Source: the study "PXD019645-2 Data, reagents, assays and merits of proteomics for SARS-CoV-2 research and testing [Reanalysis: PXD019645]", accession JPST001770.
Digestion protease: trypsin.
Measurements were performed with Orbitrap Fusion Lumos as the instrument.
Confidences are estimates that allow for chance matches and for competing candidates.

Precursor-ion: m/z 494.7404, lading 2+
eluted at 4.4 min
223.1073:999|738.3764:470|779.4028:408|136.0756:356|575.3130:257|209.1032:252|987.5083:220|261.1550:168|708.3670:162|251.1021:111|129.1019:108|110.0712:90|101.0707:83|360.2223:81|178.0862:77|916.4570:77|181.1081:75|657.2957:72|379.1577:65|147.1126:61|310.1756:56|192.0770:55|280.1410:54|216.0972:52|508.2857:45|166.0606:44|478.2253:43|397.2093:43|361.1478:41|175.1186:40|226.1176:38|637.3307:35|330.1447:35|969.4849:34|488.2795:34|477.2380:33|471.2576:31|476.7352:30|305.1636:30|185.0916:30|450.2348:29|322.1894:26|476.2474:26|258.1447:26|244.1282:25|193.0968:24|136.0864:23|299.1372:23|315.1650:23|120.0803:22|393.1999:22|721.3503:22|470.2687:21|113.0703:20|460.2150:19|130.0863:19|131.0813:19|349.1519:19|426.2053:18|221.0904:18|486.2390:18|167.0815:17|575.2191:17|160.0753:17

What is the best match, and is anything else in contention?
SYYSQVNK
Confidence: 0.99
Other possibilities: none

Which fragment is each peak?
147.1126 → y1
261.1550 → y2
360.2223 → y3
488.2795 → y4
575.3130 → y5
738.3764 → y6
251.1021 → b2
129.1019 → y1-H2O
130.0863 → y1-NH3
244.1282 → y2-NH3
470.2687 → y4-H2O
471.2576 → y4-NH3
721.3503 → y6-NH3
223.1073 → a2
216.0972 → int SQ
315.1650 → int SQV
361.1478 → int YSQ-H2O
379.1577 → int YSQ
478.2253 → int YSQV
101.0707 → imm. Q
136.0756 → imm. Y
Another precursor seems to contribute: AHAAEVSFR [z=2] - y1 175.1186, b2 209.1032, b3 280.1410, y4 508.2857, y5 637.3307, y6 708.3670, y7 779.4028, y8 916.4570